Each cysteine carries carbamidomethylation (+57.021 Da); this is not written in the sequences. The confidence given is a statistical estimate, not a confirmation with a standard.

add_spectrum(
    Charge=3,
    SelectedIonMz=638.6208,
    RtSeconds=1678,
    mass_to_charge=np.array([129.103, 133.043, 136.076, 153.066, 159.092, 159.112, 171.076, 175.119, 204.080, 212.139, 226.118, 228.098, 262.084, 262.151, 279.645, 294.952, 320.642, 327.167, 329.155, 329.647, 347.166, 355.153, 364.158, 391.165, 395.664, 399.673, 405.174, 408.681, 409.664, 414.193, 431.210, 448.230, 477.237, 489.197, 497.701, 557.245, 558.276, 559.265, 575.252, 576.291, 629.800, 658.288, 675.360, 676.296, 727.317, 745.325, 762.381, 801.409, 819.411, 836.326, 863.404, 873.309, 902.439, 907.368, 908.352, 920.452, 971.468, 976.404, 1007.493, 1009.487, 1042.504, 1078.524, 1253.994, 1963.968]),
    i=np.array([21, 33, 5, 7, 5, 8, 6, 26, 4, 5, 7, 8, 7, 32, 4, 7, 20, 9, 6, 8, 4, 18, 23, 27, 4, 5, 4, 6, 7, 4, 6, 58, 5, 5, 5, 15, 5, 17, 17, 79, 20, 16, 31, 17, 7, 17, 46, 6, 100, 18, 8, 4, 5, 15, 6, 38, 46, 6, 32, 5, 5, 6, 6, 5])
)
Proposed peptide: KM[Oxidation]DPSTCASTGSVQWSR, 99%
Modified residues: oxidation on M2
Formula: C77H124N24O29S2
Mass error: -0.1 ppm
Intensity explained: 69%
Protein's organism: Homo sapiens
Neutral mass: 1912.841 Da
Order not fixed by the main ion series: K1-D3, P4-S5
Assignments:
y7: 819.41
y4: 576.29
y3: 448.23
y6: 762.38
y8: 920.45
immonium C(cam): 133.04
y2: 262.15
y9: 1007.49
y5: 675.36
b3: 391.17
y1: 175.12
b7: 836.33
y4-NH3: 559.27
b6: 676.30
b5: 575.25
b6-H2O: 658.29
b5-H2O: 557.25
b8: 907.37
b3-CH4SO: 327.17
b6-H2O++: 329.65
TC internal: 262.08
b7-H2O++: 409.66
y10: 1078.52
y3-NH3: 431.21
y7-H2O: 801.41
y4-H2O: 558.28
b9++: 497.70
immonium W: 159.09
y8-H2O: 902.44
b2-CH4SO: 212.14
y4-H2O++: 279.65

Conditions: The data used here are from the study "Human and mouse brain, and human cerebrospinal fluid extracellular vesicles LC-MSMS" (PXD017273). Species in the dataset: Homo sapiens and Mus musculus. CSF EVs isolated with MagCapture Exosome Isolation Kit PS; short SDS-PAGE run, in-gel trypsin digestion; NanoAcquity nanoLC on Magic C18AQ, 60 min gradient; Q Exactive positive ESI, top-10 DDA HCD. Sample conditions: material: cerebrospinal fluid extracellular vesicles; extract: phosphatidylserine affinity capture (MagCapture), in-gel digestion. Peptides were generated by digestion with trypsin. The fragmentation method was HCD, and the measurements were made on Q Exactive HF.